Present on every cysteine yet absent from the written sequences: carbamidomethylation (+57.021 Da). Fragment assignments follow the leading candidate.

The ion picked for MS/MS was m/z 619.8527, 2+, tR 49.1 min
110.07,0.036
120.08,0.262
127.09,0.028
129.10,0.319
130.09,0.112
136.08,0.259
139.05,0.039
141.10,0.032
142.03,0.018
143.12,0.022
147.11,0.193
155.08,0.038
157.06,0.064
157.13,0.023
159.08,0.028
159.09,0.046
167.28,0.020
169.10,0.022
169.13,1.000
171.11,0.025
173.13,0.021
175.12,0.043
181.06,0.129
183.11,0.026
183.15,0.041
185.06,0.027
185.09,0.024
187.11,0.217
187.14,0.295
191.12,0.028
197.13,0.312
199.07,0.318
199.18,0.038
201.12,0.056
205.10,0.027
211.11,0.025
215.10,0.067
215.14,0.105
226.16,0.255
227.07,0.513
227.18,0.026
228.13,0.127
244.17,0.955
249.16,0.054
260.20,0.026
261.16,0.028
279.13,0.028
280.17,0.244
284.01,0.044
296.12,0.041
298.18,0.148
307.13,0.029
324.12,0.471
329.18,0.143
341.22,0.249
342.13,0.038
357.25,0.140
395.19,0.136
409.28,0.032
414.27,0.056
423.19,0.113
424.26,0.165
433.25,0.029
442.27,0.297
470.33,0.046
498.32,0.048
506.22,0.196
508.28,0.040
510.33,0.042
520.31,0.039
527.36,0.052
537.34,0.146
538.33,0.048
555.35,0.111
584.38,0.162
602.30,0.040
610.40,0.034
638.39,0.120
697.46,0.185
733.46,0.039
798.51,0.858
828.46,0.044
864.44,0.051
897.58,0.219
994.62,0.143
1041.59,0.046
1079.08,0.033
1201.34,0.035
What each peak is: 147.11 = y_1 +K | 244.17 = y_2 +P | 357.25 = y_3 +L | 470.33 = y_4 +L | 584.38 = y_5 +N | 697.46 = y_6 +L | 798.51 = y_7 +T | 897.58 = y_8 +V | 994.62 = y_9 +P | 342.13 = b_3 +(ac)-SDP | 129.10 = y_1-H2O | 130.09 = y_1-NH3 | 226.16 = y_2-H2O | 227.07 = b_2-H2O | 324.12 = b_3-H2O | 423.19 = b_4-H2O | 864.44 = b_8-H2O | 280.17 = internal PVT-H2O | 298.18 = internal PVT | 329.18 = internal TLN | 341.22 = internal LNL | 442.27 = internal TLNL | 638.39 = internal PVTLNL
Sequence: (ac)-SDPVTLNLLPK
Probability correct: 99%
Chemical formula: C56H95N13O18 | Calculated monoisotopic mass: 1237.6918 Da | Explained intensity: 52% | Backbone bonds with an ion: 9 of 10 | Stretches of unproven order: S1-D2

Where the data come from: Biological source: Homo sapiens. The proteins underwent trypsin digestion. Fragmentation was done with HCD.